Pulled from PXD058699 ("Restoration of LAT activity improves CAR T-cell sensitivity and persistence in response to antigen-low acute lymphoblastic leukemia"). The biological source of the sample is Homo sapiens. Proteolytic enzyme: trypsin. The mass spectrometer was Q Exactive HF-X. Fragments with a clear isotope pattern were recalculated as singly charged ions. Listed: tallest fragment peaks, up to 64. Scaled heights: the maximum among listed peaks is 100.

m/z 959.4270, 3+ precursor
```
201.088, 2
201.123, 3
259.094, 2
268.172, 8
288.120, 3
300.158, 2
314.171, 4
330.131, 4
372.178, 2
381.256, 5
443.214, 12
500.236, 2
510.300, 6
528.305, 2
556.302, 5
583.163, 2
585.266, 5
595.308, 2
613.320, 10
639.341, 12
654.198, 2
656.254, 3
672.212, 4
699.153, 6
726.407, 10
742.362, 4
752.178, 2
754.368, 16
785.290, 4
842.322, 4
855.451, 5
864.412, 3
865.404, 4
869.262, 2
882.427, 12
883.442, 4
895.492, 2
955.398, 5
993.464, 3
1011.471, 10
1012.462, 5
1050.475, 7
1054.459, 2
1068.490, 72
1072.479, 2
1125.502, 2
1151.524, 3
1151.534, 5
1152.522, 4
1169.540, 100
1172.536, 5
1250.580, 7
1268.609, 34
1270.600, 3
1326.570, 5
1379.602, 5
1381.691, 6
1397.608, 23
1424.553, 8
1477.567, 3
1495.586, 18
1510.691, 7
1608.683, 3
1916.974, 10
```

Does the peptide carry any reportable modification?
Yes, report phosphorylation on S10 and a heavy SILAC label on R26.

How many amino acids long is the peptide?
The peptide is 26 residues long.

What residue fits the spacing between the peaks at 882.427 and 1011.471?
Gap 129.044: glutamate (E), residue mass 129.043.

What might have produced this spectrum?
IAEEIGIEGS(ph)DDDALVTGEQDEELSR(+6)
Assignment confidence: 0.99

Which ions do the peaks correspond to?
y10 1169.54
y9 1068.49
y11 1268.61
b14-98 1397.61
b14 1495.59
y6 754.37
y7 882.43
y5 639.34
b4 443.21
b7 726.41
y8 1011.47
b6 613.32
b13 1424.55
y2 268.17
y9-18 1050.48
b15-98 1510.69
y4 510.30
y12 1381.69
b13-98 1326.57
b5 556.30
b8 855.45
y3 381.26
y7-17 865.40
b3 314.17
y10-17 1152.52
int. AEE 330.13
b15 1608.68
b14-18 1477.57
int. TGE 288.12
int. VT 201.12
y8-18 993.46
y10-18 1151.52
y7-18 864.41
int. AE 201.09
int. EE 259.09
int. EIG 300.16
a5 528.31
int. EEI 372.18
b6-18 595.31